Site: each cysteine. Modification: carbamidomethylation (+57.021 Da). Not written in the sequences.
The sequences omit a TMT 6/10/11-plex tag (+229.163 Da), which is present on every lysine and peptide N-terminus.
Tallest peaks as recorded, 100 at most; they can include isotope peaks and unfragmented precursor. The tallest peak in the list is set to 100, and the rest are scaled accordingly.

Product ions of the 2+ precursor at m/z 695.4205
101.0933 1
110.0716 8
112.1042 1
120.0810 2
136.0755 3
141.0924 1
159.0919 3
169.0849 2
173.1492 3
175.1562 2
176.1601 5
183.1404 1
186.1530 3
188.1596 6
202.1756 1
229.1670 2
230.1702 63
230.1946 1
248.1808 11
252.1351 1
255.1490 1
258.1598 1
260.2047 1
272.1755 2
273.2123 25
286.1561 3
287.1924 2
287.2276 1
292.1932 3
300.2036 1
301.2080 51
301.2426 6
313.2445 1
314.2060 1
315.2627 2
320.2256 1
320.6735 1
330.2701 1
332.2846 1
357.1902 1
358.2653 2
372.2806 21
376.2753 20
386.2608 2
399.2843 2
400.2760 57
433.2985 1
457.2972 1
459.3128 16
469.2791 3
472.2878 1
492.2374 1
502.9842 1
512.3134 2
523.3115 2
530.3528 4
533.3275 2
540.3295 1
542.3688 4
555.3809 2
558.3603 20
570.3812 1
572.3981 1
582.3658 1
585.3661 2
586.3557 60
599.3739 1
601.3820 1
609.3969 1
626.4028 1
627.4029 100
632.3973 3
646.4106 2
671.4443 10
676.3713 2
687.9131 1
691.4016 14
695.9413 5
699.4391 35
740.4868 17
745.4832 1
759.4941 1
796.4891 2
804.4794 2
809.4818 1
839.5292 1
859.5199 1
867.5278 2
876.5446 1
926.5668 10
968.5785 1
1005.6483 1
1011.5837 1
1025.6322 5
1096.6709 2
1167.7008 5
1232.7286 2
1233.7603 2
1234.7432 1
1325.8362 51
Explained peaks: [(376.2753, "y1"), (523.3115, "y2"), (691.4016, "y4"), (804.4794, "y5"), (301.2080, "b1"), (400.2760, "b2"), (586.3557, "b3"), (699.4391, "b4"), (796.4891, "b5"), (867.5278, "b6"), (358.2653, "y1-H2O"), (459.3128, "y2-CH4SO"), (530.3528, "y3-CH4SO"), (627.4029, "y4-CH4SO"), (740.4868, "y5-CH4SO"), (926.5668, "y6-CH4SO"), (1025.6322, "y7-CH4SO"), (273.2123, "a1"), (372.2806, "a2"), (558.3603, "a3"), (671.4443, "a4"), (839.5292, "a6"), (258.1598, "int(VW-CO)"), (286.1561, "int(VW)"), (159.0919, "imm W"), (230.1702, "whole tag")]
Putative IDs: {"AVWLPAM[+15.9949]K": 0.99}
PTMs: oxidation on M7
Theoretical neutral mass: 1388.8256 Da
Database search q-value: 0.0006
From protein: AP-1 complex subunit beta-1 (AP1B1, Q10567)
Protein positions: 721-728
Taxon: Homo sapiens
Residues the ladder does not order: none

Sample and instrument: The sample was obtained from Homo sapiens. Experimental condition: material: secretome (cell culture supernatant). The peptides come from proteins digested with trypsin. The peptides were measured on Q Exactive.